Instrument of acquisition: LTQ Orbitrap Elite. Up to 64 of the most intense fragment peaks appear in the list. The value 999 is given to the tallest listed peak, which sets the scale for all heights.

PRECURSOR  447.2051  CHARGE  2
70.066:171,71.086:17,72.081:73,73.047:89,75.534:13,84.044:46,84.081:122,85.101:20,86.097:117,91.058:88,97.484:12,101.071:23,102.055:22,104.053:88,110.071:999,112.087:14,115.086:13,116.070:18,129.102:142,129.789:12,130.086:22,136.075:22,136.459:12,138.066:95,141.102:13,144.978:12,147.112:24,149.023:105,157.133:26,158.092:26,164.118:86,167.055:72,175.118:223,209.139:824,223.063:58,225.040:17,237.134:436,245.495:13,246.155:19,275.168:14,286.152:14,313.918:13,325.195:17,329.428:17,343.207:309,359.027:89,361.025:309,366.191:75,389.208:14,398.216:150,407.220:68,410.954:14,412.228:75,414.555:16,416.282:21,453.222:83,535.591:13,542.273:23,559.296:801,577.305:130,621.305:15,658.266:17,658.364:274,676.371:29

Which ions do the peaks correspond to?
Imm-P: 70.066
Imm-V: 72.081
Imm-H: 110.071
Imm-R-NH3: 112.087
y1-NH3: 158.092
y1: 175.118
a2: 209.139
b2: 237.134
y2: 246.155
y3-H2O: 325.195
y3: 343.207
b3-H2O: 366.191
precursor-H3PO4++: 398.216
y4-H3PO4: 412.228
b4-H3PO4: 453.222
y5-H3PO4: 559.296
b6-H3PO4: 621.305
y6-H3PO4: 658.364

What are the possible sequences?
* HVFS(+79.97)PAR, firm, 99%

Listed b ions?
b2.

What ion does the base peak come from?
m/z 110.071 represents Imm-H, namely the immonium ion of histidine.